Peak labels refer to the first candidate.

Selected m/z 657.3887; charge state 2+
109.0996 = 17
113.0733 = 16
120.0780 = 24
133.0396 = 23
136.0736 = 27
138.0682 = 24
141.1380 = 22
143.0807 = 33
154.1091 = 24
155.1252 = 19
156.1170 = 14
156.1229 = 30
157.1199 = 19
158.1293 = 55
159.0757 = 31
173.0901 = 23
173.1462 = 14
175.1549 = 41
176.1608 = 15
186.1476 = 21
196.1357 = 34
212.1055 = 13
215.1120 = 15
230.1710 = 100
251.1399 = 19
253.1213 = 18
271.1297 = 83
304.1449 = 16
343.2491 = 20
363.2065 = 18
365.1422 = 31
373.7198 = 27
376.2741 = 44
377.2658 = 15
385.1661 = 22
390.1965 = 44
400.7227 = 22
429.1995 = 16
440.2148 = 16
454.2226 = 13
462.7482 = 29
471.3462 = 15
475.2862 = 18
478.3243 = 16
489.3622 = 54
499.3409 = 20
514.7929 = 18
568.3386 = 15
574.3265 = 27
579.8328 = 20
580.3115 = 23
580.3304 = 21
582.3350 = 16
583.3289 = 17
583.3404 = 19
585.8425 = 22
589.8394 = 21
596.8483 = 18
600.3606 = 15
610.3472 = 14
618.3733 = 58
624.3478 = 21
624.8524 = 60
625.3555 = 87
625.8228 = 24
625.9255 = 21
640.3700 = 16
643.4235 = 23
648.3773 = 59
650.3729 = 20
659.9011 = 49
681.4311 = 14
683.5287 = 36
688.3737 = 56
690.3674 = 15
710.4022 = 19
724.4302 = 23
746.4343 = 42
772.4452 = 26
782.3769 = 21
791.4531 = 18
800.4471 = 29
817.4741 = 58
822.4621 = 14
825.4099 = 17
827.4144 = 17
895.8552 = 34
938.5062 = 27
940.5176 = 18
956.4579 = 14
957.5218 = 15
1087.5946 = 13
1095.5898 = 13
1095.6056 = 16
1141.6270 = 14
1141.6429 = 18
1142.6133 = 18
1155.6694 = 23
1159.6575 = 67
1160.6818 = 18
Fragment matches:
ion	m/z
cleaved tag	230.17
prec-H2O++	648.38
b4+	688.37
y2+	489.36
b1+	390.20
y1+	376.27
b6+	938.51
b3+	574.33
a2+	475.29
b5+	825.41
y2-H2O+	471.35
Best match: [TMT6plex]-C[Carbamidomethyl]LANHLK[TMT6plex] (fairly high)
Modified residues: a TMT 6/10/11-plex tag on the N-terminus, carbamidomethylation on C1 and a TMT 6/10/11-plex tag on K7 | Precursor error: -4.8 ppm | Matched intensity: 17% | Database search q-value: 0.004 | Measured neutral mass: 1312.763 Da

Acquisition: The study profiles the proteins of extracellular vesicles isolated from the culture medium of the microalga Haematococcus pluvialis at three growth stages (green vegetative motile, green nonmotile, red nonmotile cyst), grown under high light and sodium acetate stress. Two biological replicates per stage were TMT-labelled, pooled, and fractionated by HPLC before LC-MS/MS. Digested with trypsin.